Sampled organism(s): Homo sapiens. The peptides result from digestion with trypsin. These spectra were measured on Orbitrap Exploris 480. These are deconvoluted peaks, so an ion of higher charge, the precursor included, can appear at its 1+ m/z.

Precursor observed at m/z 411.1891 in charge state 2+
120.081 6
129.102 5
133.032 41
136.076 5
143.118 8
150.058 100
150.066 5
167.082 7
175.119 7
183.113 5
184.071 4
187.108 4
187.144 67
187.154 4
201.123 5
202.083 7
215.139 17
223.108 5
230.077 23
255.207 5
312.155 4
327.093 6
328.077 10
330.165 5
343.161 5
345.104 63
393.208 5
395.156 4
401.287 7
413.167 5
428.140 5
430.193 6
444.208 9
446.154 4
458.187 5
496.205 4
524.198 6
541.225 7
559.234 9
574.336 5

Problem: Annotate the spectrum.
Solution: 150.06 = y1 | 187.11 = b2 | 413.17 = b4-NH3 | 430.19 = b4 | 444.21 = internal SDQL

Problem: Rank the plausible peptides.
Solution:
#1 VSDQLEM - good, 85%
#2 other - speculative, 15%

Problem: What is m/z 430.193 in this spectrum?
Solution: The peak at m/z 430.193 is the ion b4, which here means the first 4 residues (VSDQ), charge 1+.

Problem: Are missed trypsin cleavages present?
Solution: No site was missed.

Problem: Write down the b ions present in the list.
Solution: b2 and b4.